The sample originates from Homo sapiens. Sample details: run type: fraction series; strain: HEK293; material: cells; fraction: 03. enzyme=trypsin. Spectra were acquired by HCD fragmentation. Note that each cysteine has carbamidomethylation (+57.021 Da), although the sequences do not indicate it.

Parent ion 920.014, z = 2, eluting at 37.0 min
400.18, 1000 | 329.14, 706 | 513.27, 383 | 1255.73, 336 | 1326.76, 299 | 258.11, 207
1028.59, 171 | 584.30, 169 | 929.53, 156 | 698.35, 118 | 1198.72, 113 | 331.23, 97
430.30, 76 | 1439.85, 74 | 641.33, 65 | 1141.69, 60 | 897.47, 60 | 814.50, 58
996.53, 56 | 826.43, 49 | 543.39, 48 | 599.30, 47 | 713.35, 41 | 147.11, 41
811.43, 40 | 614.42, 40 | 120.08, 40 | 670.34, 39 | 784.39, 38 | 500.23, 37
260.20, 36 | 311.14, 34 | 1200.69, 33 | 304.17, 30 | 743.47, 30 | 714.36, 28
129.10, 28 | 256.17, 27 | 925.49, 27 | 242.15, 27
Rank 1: [Carbamyl]-DVAAIAGGLVDAEALVALK
Chance of being right: 0.99
Other possibilities: none found
Modifications: carbamylation on the N-terminus
Monoisotopic mass: 1838.0149 Da
Bonds covered: 17 of 18
Neutral mass: 1838.013 Da
Explained peaks:
y1-H2O	129.10
y1	147.11
internal-VAA	242.15
internal-AAI	256.17
b2	258.11
y2	260.20
b3-H2O	311.14
b3	329.14
y3	331.23
b4	400.18
y4	430.30
b5	513.27
y5	543.39
b6	584.30
y6	614.42
b7	641.33
b8	698.35
y7	743.47
b9	811.43
y8	814.50
y9	929.53
y10	1028.59
y11	1141.69
y13	1255.73
y14	1326.76
y15	1439.85